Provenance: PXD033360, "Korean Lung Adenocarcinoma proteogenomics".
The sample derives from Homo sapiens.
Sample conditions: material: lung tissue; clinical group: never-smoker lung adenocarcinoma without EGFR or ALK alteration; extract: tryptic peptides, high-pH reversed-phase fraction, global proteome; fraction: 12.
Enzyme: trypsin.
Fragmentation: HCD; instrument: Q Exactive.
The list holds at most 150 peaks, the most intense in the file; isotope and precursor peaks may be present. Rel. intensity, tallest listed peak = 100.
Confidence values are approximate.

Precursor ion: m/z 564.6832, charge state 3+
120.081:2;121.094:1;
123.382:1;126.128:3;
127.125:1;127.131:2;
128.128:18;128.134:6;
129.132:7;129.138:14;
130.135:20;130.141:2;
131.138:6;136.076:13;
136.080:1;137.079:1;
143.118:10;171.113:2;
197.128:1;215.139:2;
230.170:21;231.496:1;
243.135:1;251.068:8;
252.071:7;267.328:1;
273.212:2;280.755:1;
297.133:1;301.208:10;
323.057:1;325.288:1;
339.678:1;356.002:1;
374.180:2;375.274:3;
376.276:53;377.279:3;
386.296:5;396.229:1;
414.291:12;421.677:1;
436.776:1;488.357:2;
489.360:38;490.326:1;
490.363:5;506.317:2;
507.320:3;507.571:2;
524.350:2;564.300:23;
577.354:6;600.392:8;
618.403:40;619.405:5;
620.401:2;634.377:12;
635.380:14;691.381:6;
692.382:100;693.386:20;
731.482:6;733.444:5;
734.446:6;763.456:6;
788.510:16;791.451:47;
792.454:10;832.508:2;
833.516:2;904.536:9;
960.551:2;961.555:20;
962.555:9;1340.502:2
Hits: {"[TMT6plex]-ALYDVLGIELK[TMT6plex]": "99%"}
Chemical formula: C74[13C]8H136N14[15N]2O21; Precursor mass error: +0.2 ppm; Intensity explained: 81%; Bond coverage: 10 of 10; From protein: Rho GTPase-activating protein 18 (ARHGAP18, Q8N392); Taxon: Homo sapiens; Cleavage: one end was not made by the enzyme
Peaks accounted for: b4 (692.38), y1 (376.28), b5 (791.45), y3 (618.40), y2 (489.36), intact tag (230.17), b7 (961.56), reporter ion (130.14), b4 13C (693.39), reporter ion (128.13), y5 (788.51), reporter ion (129.14), immonium Y (136.08), b2 (414.29), b5 13C (792.45), b1 (301.21), internal LG-CO (143.12), b7 13C (962.56), b6 (904.54), y3-H2O (600.39), reporter ion (129.13), reporter ion (128.13), reporter ion (131.14), a5 (763.46), y4 (731.48), b3 (577.35), y3 13C (619.41), y2 13C (490.36), a2 (386.30), reporter ion (126.13), y1 13C (377.28), reporter ion (130.14), internal LG (171.11), internal IE-CO (215.14), reporter ion (127.13), a1 (273.21), reporter ion (127.13), internal IE (243.14), immonium Y 13C (137.08)